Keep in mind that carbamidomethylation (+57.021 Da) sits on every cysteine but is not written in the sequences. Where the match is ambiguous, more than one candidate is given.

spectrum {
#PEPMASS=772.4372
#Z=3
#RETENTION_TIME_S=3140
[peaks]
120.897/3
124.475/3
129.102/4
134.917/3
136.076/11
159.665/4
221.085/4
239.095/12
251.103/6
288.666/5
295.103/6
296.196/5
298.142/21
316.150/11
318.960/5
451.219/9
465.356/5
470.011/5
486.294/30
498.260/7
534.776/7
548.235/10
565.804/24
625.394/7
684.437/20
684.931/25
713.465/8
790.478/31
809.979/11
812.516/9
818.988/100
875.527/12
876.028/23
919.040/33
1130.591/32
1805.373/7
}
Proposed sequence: LSDYSIGPN(+0.98)SKLNLVVKPLEK, fair, 80%; else LSDYSIGPNSKLN(+0.98)LVVKPLEK, speculative, 10%
Protein match: Ubiquitin-like protein 4A (UBL4A, P11441)
Protein positions: 56-76
Species: Homo sapiens
Observed mass: 2314.290 Da
Assigned peaks under the best match: 129.10 = y(1)-H2O; 136.08 = Imm-Y; 251.10 = int. YS; 298.14 = b(3)-H2O; 316.15 = b(3); 486.29 = y(4); 548.24 = b(5)-H2O; 684.44 = y(12)++; 713.47 = y(6); 790.48 = y(14)++; 809.98 = y(15)-H2O++; 812.52 = y(7); 818.99 = y(15)++; 875.53 = y(16)++; 876.03 = y(16)++ isotope; 919.04 = y(17)++

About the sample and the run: This one is from Homo sapiens. Peptides were generated by digestion with trypsin. Fragmentation used: HCD.